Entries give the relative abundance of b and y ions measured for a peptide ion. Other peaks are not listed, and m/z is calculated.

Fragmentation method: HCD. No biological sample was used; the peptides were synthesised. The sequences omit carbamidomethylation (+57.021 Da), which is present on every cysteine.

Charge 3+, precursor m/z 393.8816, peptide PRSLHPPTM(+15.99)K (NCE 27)
pk 147.1128 6 y1
pk 246.6280 2 y4++
pk 294.1482 2 y2
pk 295.1544 100 y5++
pk 296.1717 40 b5++
pk 341.1932 2 b3
pk 344.6981 6 b6++
pk 363.6838 1 y6++
pk 395.1959 2 y3
pk 443.7483 5 b8++
pk 454.2773 23 b4
pk 492.2487 23 y4
pk 517.2660 5 b9++
pk 589.3014 34 y5
pk 591.3362 90 b5

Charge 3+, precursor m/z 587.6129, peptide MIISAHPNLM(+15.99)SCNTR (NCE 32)
pk 175.1190 10 y1
pk 245.1318 32 b2
pk 554.7473 21 y9++
pk 623.2768 19 y10++
pk 637.2722 13 y5
pk 658.7953 8 y11++
pk 702.3113 42 y12++
pk 758.8534 100 y13++
pk 784.3076 4 y6
pk 815.3954 14 y14++
pk 1011.4346 4 y8
pk 1108.4874 80 y9

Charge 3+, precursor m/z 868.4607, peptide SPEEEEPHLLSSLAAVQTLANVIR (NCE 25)
pk 175.1190 16 y1
pk 288.2030 9 y2
pk 314.1347 2 b3
pk 387.2714 6 y3
pk 443.1772 2 b4
pk 457.7745 7 y8++
pk 501.3144 20 y4
pk 507.3087 7 y9++
pk 524.7327 7 b9++
pk 572.2198 2 b5
pk 572.3515 41 y5
pk 581.2748 7 b10++
pk 624.7908 5 b11++
pk 668.3068 13 b12++
pk 685.4355 30 y6
pk 701.2625 8 b6
pk 724.8488 17 b13++
pk 760.3674 62 b14++
pk 786.4832 56 y7
pk 795.8859 100 b15++
pk 845.4202 50 b16++
pk 909.4494 32 b17++
pk 914.5418 82 y8
pk 959.9733 31 b18++
pk 1013.6102 36 y9
pk 1016.5153 14 b19++
pk 1052.0338 14 b20++
pk 1084.6473 26 y10
pk 1109.0553 3 b21++
pk 1145.6237 2 y21++
pk 1155.6844 21 y11
pk 1158.5895 15 b22++
pk 1161.5422 6 b10
pk 1210.1450 3 y22++
pk 1215.1316 10 b23++
pk 1442.8325 2 y14
pk 1448.6903 7 b13
pk 1519.7275 7 b14
pk 1590.7646 11 b15
pk 1689.8330 9 b16

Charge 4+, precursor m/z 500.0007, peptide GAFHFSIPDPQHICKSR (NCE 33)
pk 129.0659 2 b2
pk 175.1190 5 y1
pk 262.1510 3 y2
pk 324.1505 3 b6++
pk 332.1840 2 y5++
pk 342.5152 4 y8+++
pk 390.2459 4 y3
pk 400.7134 14 y6++
pk 413.2084 16 y10+++
pk 464.7427 3 y7++
pk 513.2691 100 y8++
pk 550.2766 16 y4
pk 560.2616 7 b5
pk 570.7826 14 y9++
pk 619.3090 33 y10++
pk 647.2936 23 b6
pk 663.3607 16 y5
pk 760.3777 7 b7
pk 800.4196 24 y6
pk 928.4781 4 y7
pk 1025.5309 6 y8
pk 1140.5579 1 y9

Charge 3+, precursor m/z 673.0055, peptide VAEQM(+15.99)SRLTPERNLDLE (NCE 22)
pk 148.0604 100 y1
pk 171.1128 29 b2
pk 261.1445 14 y2
pk 300.1554 9 b3
pk 409.6949 7 b7++
pk 466.2369 8 b8++
pk 493.2511 15 y8++
pk 516.7607 43 b9++
pk 600.3170 7 y10++
pk 721.8835 9 y12++
pk 795.4012 20 y13++
pk 859.4305 22 y14++
pk 878.9360 38 b15++
pk 923.9518 64 y15++
pk 959.4704 32 y16++
pk 985.4949 30 y8

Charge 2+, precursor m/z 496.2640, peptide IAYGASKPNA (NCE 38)
pk 185.1284 70 b2
pk 204.0979 9 y2
pk 294.1610 1 y6++
pk 301.1506 100 y3
pk 348.1918 1 b3
pk 404.2034 4 y8++
pk 429.2456 21 y4
pk 516.2776 18 y5
pk 587.3148 17 y6
pk 644.3362 54 y7
pk 807.3995 15 y8
pk 878.4366 9 y9

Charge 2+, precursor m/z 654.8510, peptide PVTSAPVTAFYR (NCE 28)
pk 175.1190 22 y1
pk 197.1284 46 b2
pk 298.1761 17 b3
pk 385.2082 6 b4
pk 427.2320 6 y7++
pk 456.2453 18 b5
pk 556.2878 8 y4
pk 657.3355 6 y5
pk 753.4141 5 b8
pk 756.4039 8 y6
pk 853.4567 100 y7
pk 924.4938 13 y8
pk 1011.5258 15 y9
pk 1112.5735 49 y10

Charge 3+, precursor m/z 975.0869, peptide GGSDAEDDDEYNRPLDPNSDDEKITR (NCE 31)
pk 115.0502 5 b2
pk 175.1190 7 y1
pk 202.0822 12 b3
pk 276.1666 6 y2
pk 317.1092 21 b4
pk 388.1463 17 b5
pk 389.2507 5 y3
pk 482.2407 3 y8++
pk 517.1889 7 b6
pk 517.3456 10 y4
pk 539.2622 4 y9++
pk 587.7886 58 y10++
pk 632.2158 3 b7
pk 645.3021 4 y11++
pk 646.3882 19 y5
pk 750.3704 10 y13++
pk 761.4152 16 y6
pk 828.4210 11 y14++
pk 876.4421 6 y7
pk 885.4424 17 y15++
pk 963.4742 13 y8
pk 966.9741 24 y16++
pk 1031.4955 25 y17++
pk 1077.5171 6 y9
pk 1089.0089 27 y18++
pk 1146.5223 24 y19++
pk 1174.5698 100 y10
pk 1204.0359 49 y20++
pk 1268.5571 34 y21++
pk 1289.5968 8 y11
pk 1304.0757 18 y22++
pk 1361.5891 6 y23++
pk 1424.5197 3 b13
pk 1499.7336 8 y13
pk 1749.6835 9 b16

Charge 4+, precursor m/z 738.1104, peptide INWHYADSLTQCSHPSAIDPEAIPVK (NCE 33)
pk 147.1128 23 y1
pk 228.1343 9 b2
pk 246.1812 6 y2
pk 343.2340 100 y3
pk 377.2289 51 y7++
pk 414.2136 3 b3
pk 434.7424 4 y8++
pk 450.7036 3 b7++
pk 456.3181 9 y4
pk 494.2196 5 b8++
pk 527.3552 16 y5
pk 551.2725 13 b4
pk 617.3086 1 y17+++
pk 618.8453 3 y12++
pk 656.3978 9 y6
pk 665.3148 2 b11++
pk 687.3748 4 y13++
pk 714.3358 12 b5
pk 722.3563 1 y20+++
pk 730.8908 2 y14++
pk 753.4505 46 y7
pk 785.3729 7 b6
pk 810.9061 10 y15++
pk 857.3755 4 b14++
pk 868.4775 8 y8
pk 874.9354 8 y16++
pk 900.3999 11 b7
pk 925.4593 20 y17++
pk 949.4180 3 b16++
pk 982.0013 2 y18++
pk 984.9365 4 b17++
pk 987.4319 22 b8
pk 1041.4785 3 b18++
pk 1098.9919 8 b19++
pk 1100.5160 8 b9
pk 1118.5493 3 y21++
pk 1139.6306 3 y11
pk 1236.6835 13 y12

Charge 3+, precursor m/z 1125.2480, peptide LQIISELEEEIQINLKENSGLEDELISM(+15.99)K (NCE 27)
pk 147.1128 4 y1
pk 242.1499 21 b2
pk 294.1482 6 y2
pk 355.2340 100 b3
pk 381.1802 33 y3
pk 468.3181 20 b4
pk 494.2643 8 y4
pk 555.3501 7 b5
pk 607.3484 4 y5
pk 684.3926 13 b6
pk 736.3909 7 y6
pk 797.4767 8 b7
pk 804.8929 7 y14++
pk 851.4179 6 y7
pk 861.4349 4 y15++
pk 918.4564 15 y16++
pk 926.5193 8 b8
pk 974.9984 9 y17++
pk 1039.0277 7 y18++
pk 1055.5619 4 b9
pk 1095.5697 10 y19++
pk 1141.0997 4 b20++
pk 1150.5660 7 y10
pk 1160.0911 5 y20++
pk 1184.6045 5 b10
pk 1224.6123 10 y21++
pk 1237.5980 7 y11
pk 1289.1337 14 y22++
pk 1297.6886 6 b11
pk 1345.6757 12 y23++
pk 1351.6410 5 y12
pk 1480.6836 4 y13
pk 1566.7970 5 y27++

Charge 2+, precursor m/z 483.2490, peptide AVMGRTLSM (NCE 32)
pk 150.0583 17 y1
pk 171.1128 18 b2
pk 237.0903 11 y2
pk 398.1962 4 y7++
pk 515.2759 3 b5
pk 616.3235 3 b6
pk 664.3447 39 y6
pk 729.4076 5 b7
pk 795.3851 100 y7
pk 816.4396 7 b8

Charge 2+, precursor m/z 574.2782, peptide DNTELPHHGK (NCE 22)
pk 147.1128 2 y1
pk 204.1343 17 y2
pk 230.0771 17 b2
pk 331.1248 11 b3
pk 341.1932 20 y3
pk 409.2194 1 y7++
pk 459.7432 27 y8++
pk 460.1674 28 b4
pk 478.2521 6 y4
pk 516.7647 35 y9++
pk 573.2515 28 b5
pk 575.3049 100 y5
pk 688.3889 32 y6
pk 807.3632 15 b7
pk 817.4315 18 y7
pk 918.4792 15 y8
pk 944.4221 15 b8
pk 1001.4435 2 b9